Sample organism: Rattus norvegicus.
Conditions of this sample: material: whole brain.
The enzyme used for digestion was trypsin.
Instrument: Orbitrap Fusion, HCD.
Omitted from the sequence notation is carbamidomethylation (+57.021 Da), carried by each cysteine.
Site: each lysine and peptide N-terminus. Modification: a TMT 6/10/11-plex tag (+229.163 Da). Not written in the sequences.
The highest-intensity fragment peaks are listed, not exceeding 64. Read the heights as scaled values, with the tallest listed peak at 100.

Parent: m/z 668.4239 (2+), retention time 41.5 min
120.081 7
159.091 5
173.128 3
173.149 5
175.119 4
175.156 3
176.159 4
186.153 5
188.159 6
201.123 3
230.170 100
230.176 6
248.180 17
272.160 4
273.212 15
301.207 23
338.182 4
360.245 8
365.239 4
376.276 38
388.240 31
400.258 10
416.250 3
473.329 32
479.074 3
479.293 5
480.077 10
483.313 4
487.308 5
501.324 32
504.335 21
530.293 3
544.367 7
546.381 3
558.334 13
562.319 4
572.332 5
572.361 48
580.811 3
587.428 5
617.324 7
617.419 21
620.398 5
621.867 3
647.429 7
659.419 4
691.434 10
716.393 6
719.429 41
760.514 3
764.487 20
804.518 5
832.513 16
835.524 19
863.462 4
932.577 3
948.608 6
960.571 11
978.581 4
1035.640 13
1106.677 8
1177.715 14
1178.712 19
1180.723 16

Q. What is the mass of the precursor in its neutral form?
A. The value is 1334.833 Da, the product of (m/z − 1.00728) and 2.

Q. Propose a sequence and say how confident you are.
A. ASLAFLQK, very high

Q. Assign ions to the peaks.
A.
m/z 120.08: immonium F
m/z 173.13: internal-SL-CO
m/z 201.12: internal-SL
m/z 230.17: whole tag
m/z 272.16: internal-SLA
m/z 273.21: a1+
m/z 301.21: b1+
m/z 360.25: a2+
m/z 376.28: y1+
m/z 388.24: b2+
m/z 473.33: a3+
m/z 483.31: b3-H2O+
m/z 487.31: y2-NH3+
m/z 501.32: b3+
m/z 504.34: y2+
m/z 544.37: a4+
m/z 572.36: b4+
m/z 617.42: y3+
m/z 659.42: prec-H2O++
m/z 691.43: a5+
m/z 719.43: b5+
m/z 764.49: y4+
m/z 804.52: a6+
m/z 832.51: b6+
m/z 835.52: y5+
m/z 932.58: a7+
m/z 948.61: y6+
m/z 960.57: b7+
m/z 1035.64: y7+

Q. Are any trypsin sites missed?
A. Zero.